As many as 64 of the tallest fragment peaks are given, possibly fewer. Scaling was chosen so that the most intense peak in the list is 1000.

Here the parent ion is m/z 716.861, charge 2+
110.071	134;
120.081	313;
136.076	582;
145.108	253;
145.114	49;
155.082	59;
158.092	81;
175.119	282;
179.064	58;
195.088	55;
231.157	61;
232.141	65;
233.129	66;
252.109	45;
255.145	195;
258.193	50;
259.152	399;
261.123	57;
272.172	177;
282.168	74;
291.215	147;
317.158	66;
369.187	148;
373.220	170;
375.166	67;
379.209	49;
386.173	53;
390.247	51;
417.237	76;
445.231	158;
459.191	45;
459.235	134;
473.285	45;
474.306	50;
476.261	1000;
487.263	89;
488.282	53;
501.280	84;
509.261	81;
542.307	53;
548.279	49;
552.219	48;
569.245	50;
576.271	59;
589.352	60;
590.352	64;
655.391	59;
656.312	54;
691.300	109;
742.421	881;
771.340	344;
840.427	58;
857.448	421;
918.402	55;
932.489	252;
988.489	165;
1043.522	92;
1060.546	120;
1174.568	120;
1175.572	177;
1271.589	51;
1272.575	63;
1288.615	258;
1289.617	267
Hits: {"(itraq4)-NWMN(deam)SLGVNPR": 0.99}
Cleavages seen: 8 of 10 | Organism: Mus musculus | Measured neutral mass: 1431.707 Da | Order not fixed by the main ion series: G7-N9
Peak identities: y1 +R 175.119, y2 +P 272.172, y5 +GVN 542.307, y6 +L 655.391, y7 +S 742.421, y8 +N(deam) 857.448, y9 +M 988.489, y10 +W 1174.568, b1 +(itraq4)-N 259.152, b2 +W 445.231, b3 +M 576.271, b4 +N(deam) 691.300, y1-17 158.092, y2-17 255.145, y3-17 369.187, y8-17 840.427, a1 231.157, a2 417.237, a3 548.279, intact tag 145.108

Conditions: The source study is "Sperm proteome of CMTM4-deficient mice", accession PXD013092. Sample from Mus musculus. The sample: material: sperm; itraq mix: Cmtm4 knockout and wild type. Protein cleavage by trypsin. MS/MS acquired on Q Exactive.